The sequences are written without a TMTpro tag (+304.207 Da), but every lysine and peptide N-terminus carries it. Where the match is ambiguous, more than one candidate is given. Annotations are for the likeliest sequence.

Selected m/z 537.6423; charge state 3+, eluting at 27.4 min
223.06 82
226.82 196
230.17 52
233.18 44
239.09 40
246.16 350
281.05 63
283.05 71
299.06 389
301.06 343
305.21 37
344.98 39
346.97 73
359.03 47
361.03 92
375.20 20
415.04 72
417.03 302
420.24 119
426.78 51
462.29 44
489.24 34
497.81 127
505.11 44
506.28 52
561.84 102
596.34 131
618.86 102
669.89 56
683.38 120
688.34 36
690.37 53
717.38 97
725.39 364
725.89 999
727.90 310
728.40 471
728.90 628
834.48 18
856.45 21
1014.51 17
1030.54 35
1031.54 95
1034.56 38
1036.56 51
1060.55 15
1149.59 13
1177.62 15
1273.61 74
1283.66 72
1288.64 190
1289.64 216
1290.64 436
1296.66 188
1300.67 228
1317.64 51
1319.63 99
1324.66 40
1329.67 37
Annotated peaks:
mz,ion
246.16,y2
305.21,cleaved tag
375.20,y3
420.24,b1
426.78,b2 2+
462.29,b3 2+
489.24,y4
497.81,b4 2+
561.84,b5 2+
596.34,y8 2+
618.86,b6 2+
683.38,b7 2+
688.34,y6
Call: DKAAQNEAR (prob. 0.99)
PTMs: only the fixed ones
Formula: C55[13C]14H117N17[15N]4O22
Monoisotopic mass: 1609.9033 Da
Mass error: +1.1 ppm
Explained intensity: 16%
Bonds covered: 7 of 8
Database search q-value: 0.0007
From protein: PLD phosphodiesterase domain-containing protein (Bd3603, Q6MHE6)
Protein positions: 128-136
Species: Bdellovibrio bacteriovorus
Measured neutral mass: 1609.905 Da

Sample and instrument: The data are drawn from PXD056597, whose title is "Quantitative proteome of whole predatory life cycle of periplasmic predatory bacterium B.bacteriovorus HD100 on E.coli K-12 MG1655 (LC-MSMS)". This one is from Bdellovibrio bacteriovorus HD100. The sample: strain: HD100 and K-12 MG1655; material: cell pellet; genotype: wild type; medium: Ca/HEPES buffer. Enzymatic digestion was performed using trypsin. Acquisition instrument: Orbitrap Fusion Lumos.